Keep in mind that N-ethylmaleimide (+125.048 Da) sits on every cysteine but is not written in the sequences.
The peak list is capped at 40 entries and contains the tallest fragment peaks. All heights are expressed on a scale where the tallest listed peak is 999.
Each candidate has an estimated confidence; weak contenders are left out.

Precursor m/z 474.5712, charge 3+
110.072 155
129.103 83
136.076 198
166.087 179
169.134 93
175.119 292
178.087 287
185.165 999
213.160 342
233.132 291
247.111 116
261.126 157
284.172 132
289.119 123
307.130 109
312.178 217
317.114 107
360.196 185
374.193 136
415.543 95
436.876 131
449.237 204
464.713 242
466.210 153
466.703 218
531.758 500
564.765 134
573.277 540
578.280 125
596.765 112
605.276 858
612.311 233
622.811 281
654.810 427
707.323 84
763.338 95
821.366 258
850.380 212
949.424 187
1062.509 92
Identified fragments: 175.119 y1; 312.178 y2; 449.237 y3; 578.280 y4; 707.323 y5; 821.366 y6; 949.424 y7; 1062.509 y8; 531.758 y8(2+); 605.276 y9(2+); 654.810 y10(2+); 436.876 y10(3+); 213.160 b2; 360.196 b3; 466.210 y7-H2O(2+); 466.703 y7-NH3(2+); 573.277 y9-CH4SO(2+); 596.765 y9-NH3(2+); 622.811 y10-CH4SO(2+); 185.165 a2; 233.132 internal M(+15.99)I-CO; 247.111 internal VM(+15.99); 261.126 internal M(+15.99)I; 110.072 imm(H)
Top candidate: IVM(+15.99)IQNEEHHR
Match confidence: 0.99
Modifications: oxidation on M3
Precursor error: +2.6 ppm
Matched intensity: 74%
Bond coverage: 10 of 10
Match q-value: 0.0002
Protein match: Uncharacterized protein, isoform C (Dmel\CG11883, A8DY95)
Position in protein: 761-771

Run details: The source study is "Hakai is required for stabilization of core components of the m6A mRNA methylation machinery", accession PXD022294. The sample comes from Drosophila melanogaster. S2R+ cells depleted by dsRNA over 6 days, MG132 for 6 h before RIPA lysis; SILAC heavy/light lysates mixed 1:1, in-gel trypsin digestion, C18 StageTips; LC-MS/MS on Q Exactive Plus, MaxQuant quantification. Recorded for this sample: strain: S2R+; material: cells; silac mix: Hakai knockdown (heavy) vs lacZ control knockdown (light), forward. The protease used was trypsin. Acquisition: HCD on Q Exactive Plus.